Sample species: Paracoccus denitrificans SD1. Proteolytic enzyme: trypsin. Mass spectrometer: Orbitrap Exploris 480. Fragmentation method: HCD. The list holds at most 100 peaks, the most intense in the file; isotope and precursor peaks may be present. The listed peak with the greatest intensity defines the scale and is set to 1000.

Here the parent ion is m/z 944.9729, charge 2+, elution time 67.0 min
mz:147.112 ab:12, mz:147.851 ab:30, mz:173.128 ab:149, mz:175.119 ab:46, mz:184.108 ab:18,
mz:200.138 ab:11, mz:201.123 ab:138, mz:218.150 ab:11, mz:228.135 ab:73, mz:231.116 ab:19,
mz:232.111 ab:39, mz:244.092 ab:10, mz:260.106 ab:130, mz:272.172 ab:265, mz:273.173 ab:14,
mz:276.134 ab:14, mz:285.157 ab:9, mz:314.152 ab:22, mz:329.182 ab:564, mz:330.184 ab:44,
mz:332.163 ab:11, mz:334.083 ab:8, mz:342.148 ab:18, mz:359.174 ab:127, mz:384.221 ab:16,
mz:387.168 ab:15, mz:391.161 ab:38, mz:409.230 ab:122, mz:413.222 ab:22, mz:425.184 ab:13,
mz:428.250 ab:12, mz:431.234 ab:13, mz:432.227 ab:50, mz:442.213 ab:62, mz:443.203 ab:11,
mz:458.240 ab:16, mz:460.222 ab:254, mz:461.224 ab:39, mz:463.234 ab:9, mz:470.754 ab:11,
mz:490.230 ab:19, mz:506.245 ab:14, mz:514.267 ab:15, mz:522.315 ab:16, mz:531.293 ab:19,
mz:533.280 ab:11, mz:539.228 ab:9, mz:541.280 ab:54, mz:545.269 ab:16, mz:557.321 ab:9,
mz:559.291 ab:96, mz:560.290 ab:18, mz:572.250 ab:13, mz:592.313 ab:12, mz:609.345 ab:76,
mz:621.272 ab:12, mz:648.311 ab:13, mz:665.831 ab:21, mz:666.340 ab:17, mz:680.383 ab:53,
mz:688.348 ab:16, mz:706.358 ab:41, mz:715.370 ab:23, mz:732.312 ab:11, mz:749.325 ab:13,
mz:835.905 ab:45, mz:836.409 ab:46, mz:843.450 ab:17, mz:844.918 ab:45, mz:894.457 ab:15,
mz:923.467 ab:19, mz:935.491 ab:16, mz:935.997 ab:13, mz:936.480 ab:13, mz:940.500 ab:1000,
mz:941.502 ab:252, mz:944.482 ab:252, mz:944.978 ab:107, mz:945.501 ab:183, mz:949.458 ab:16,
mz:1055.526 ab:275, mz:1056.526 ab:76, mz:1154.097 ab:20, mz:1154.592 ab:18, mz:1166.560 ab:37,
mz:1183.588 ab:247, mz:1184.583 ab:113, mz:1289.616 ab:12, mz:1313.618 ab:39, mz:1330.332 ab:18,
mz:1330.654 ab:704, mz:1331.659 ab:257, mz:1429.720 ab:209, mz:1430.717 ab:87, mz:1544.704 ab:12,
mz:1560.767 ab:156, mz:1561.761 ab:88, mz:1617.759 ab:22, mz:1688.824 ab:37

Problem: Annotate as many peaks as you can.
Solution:
* 175.119 = y_1 +R
* 272.172 = y_2 +P
* 409.230 = y_3 +H
* 522.315 = y_4 +L
* 609.345 = y_5 +S
* 680.383 = y_6 +A
* 843.450 = y_7 +Y
* 940.500 = y_8 +P
* 470.754 = y_8(2+)
* 1055.526 = y_9 +D
* 1183.588 = y_10 +Q
* 1330.654 = y_11 +F
* 665.831 = y_11(2+)
* 1429.720 = y_12 +V
* 715.370 = y_12(2+)
* 1560.767 = y_13 +M
* 1688.824 = y_14 +Q
* 844.918 = y_14(2+)
* 894.457 = y_15(2+) +V
* 201.123 = b_2 +TV
* 329.182 = b_3 +Q
* 460.222 = b_4 +M
* 559.291 = b_5 +V
* 706.358 = b_6 +F
* 1617.759 = b_14
* 592.313 = y_5-NH3
* 923.467 = y_8-NH3
* 1166.560 = y_10-NH3
* 1313.618 = y_11-NH3
* 835.905 = y_14-H2O(2+)
* 442.213 = b_4-H2O
* 541.280 = b_5-H2O
* 688.348 = b_6-H2O
* 173.128 = a_2
* 432.227 = a_4
* 531.293 = a_5
* 944.978 = precursor(2+)
* 200.138 = VQ-CO internal
* 228.135 = VQ internal
* 231.116 = MV internal
* 232.111 = QM-CO internal
* 244.092 = QD internal
* 260.106 = QM internal
* 276.134 = FQ internal
* 332.163 = PYA internal
* 359.174 = VQM internal
* 391.161 = FQD internal
* 458.240 = VQMV internal
* 490.230 = VFQD internal
* 506.245 = QMVF internal
* 273.173 = y_2 M+1
* 330.184 = b_3 M+1
* 461.224 = b_4 M+1
* 560.290 = b_5 M+1
* 836.409 = y_14-H2O(2+) M+1
* 941.502 = y_8 M+1
* 1056.526 = y_9 M+1
* 1184.583 = y_10 M+1
* 1331.659 = y_11 M+1
* 1430.717 = y_12 M+1
* 1561.761 = y_13 M+1

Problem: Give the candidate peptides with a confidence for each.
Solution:
#1 TVQMVFQDPYASLHPR | very strong

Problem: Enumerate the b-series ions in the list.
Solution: b2, b3, b4, b5, b6 and b14.

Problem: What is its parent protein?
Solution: Glutathione import ATP-binding protein GsiA (Pden_1252, A1B1G3), residues 81 to 96.

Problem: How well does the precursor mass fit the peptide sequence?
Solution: The mass error is +0.6 ppm, as the calculated m/z is 944.9724.

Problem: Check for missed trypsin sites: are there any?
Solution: There are none.